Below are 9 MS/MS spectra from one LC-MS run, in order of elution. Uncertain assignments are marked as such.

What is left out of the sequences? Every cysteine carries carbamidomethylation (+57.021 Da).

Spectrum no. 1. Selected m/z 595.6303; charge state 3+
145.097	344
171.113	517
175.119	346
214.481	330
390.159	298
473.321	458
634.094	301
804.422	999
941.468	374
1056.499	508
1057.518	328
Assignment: IGEGTATVDHSEDKVAR
Match probability: 90%
Calculated monoisotopic mass: 1783.8701 Da
Neutral mass: 1783.869 Da
Residues whose order the peaks leave open: I1-G2, E3-V8, S11-D13, K14-A16
Peak labels: 175.119: y1 +R, 473.321: y4 +KVA, 804.422: y7 +SED, 941.468: y8 +H, 1056.499: y9 +D, 171.113: b2 +IG

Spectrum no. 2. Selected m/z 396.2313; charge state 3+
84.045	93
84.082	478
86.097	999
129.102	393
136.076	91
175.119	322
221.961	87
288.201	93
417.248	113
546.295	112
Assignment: KVVSNIEEIR
Match probability: 90%
Calculated monoisotopic mass: 1185.6717 Da
Neutral mass: 1185.672 Da
Residues whose order the peaks leave open: K1-I6
Peak labels: 175.119: y1 +R, 288.201: y2 +I, 417.248: y3 +E, 546.295: y4 +E, 84.045: imm. E-H2O, 84.082: imm. K-NH3, 86.097: imm. L/I

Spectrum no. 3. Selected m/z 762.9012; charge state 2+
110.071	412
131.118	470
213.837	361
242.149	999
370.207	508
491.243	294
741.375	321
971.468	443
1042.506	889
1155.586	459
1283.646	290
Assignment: LQQLATEHLMGARG
Match probability: 90%
Calculated monoisotopic mass: 1523.7878 Da
Neutral mass: 1523.788 Da
Residues whose order the peaks leave open: L1-Q2, T6-E7, H8-G14
Peak labels: 741.375: y7, 971.468: y9 +TE, 1042.506: y10 +A, 1155.586: y11 +L, 1283.646: y12 +Q, 242.149: b2 +LQ, 370.207: b3 +Q, 110.071: imm. H

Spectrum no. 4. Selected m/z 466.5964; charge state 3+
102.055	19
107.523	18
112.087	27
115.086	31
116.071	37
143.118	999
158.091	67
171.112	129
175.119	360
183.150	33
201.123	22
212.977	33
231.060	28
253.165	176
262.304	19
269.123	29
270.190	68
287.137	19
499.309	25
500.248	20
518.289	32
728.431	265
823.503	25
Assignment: AVDDLRPITIER
Match probability: 90%
Calculated monoisotopic mass: 1396.7674 Da
Neutral mass: 1396.767 Da
Residues whose order the peaks leave open: A1-V2, L5-R6, P7-I8, T9-E11
Peak labels: 175.119: y1 +R, 518.289: y4 +TIE, 728.431: y6 +PI, 499.309: y8 2+ +LR, 171.112: b2 +AV, 158.091: y1-NH3, 287.137: y2-NH3, 143.118: a2, 231.060: internal DD, 270.190: internal LR, 500.248: internal DDLR, 102.055: imm. E, 112.087: imm. R-NH3

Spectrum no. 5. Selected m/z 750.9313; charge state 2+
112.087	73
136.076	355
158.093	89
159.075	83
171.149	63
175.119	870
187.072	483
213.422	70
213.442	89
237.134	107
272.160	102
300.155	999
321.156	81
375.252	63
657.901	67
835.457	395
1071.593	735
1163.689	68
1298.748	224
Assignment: GEIIPRPIISSYR
Match probability: 90%
Calculated monoisotopic mass: 1499.8460 Da
Neutral mass: 1499.848 Da
Residues whose order the peaks leave open: G1-E2, I4-R6, P7-S11
Peak labels: 175.119: y1 +R, 835.457: y7, 657.901: y11 2+, 187.072: b2 +GE, 300.155: b3 +I, 1163.689: b11, 158.093: y1-NH3, 321.156: y2-NH3, 1071.593: y9-NH3, 159.075: a2, 272.160: a3, 112.087: imm. R-NH3, 136.076: imm. Y

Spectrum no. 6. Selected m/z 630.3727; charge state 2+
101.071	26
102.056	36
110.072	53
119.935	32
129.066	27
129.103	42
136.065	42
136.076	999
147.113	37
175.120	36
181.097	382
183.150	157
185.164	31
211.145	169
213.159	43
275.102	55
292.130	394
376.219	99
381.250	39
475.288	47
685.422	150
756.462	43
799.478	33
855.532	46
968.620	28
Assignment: YQIVAPIVTQK
Match probability: 99%
Calculated monoisotopic mass: 1258.7285 Da
Neutral mass: 1258.731 Da
Residues whose order the peaks leave open: Y1-Q2, P6-I7, T9-Q10
Peak labels: 147.113: y1 +K, 376.219: y3 +TQ, 475.288: y4 +V, 685.422: y6 +PI, 756.462: y7 +A, 855.532: y8 +V, 968.620: y9 +I, 292.130: b2 +YQ, 129.103: y1-H2O, 275.102: b2-NH3, 183.150: internal PI-CO, 185.164: internal IV-CO, 211.145: internal PI, 213.159: internal IV, 381.250: internal IVAP, 101.071: imm. Q, 136.076: imm. Y

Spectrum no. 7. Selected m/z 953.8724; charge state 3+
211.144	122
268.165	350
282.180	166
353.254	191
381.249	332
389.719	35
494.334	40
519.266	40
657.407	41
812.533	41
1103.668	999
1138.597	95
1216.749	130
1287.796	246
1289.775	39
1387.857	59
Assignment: IPAVIYGHGTEPTHVALPGHQVALLIR
Match probability: 90%
Calculated monoisotopic mass: 2858.5919 Da
Neutral mass: 2858.595 Da
Residues whose order the peaks leave open: I1-P2, Y6-E11, P12-V15, P18-H20, Q21-R27
Peak labels: 812.533: y7, 1103.668: y10 +PGH, 1216.749: y11 +L, 1287.796: y12 +A, 211.144: b2 +IP, 282.180: b3 +A, 381.249: b4 +V, 494.334: b5 +I, 1138.597: b11, 353.254: a4, 268.165: internal PAV, 519.266: internal PGHQV

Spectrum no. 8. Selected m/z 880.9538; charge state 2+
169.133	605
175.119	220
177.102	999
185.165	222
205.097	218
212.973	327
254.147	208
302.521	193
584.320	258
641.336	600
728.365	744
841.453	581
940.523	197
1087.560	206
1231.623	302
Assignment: GFEPVGSFVISGPPASGR
Match probability: 90%
Calculated monoisotopic mass: 1759.8893 Da
Neutral mass: 1759.893 Da
Residues whose order the peaks leave open: G1-F2, E3-F8, P13-G17
Peak labels: 175.119: y1 +R, 584.320: y6, 641.336: y7 +G, 728.365: y8 +S, 841.453: y9 +I, 940.523: y10 +V, 205.097: b2 +GF, 177.102: a2, 254.147: internal PVG

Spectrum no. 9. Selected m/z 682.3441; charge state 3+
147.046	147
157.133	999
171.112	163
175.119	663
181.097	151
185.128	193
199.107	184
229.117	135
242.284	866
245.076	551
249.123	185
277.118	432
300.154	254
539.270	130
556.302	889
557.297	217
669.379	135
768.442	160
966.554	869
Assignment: ALDEFEVSGMPTVLPFHR
Match probability: 80%
Other possibilities: ALDEFEVAGM(+15.99)PTVLPFHR - 10%
Neutral mass: 2044.010 Da
Peak labels for the leading candidate: 175.119: y1 +R, 556.302: y4 +PFH, 669.379: y5 +L, 768.442: y6 +V, 966.554: y8 +PT, 185.128: b2 +AL, 300.154: b3 +D, 539.270: y4-NH3, 157.133: a2, 171.112: internal PT-CO, 181.097: internal PT-H2O, 199.107: internal PT, 229.117: internal LD, 245.076: internal DE, 249.123: internal EF-CO, 277.118: internal EF

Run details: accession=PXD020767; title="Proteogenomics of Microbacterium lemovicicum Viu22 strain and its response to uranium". The sample analysed here came from Microbacterium sp. LEw-1055. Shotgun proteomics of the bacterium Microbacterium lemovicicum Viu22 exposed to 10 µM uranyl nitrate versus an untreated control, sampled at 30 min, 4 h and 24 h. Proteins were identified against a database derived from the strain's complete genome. The sample: strain: Viu22. For digestion, trypsin was used. Note that the instrument was Q Exactive HF.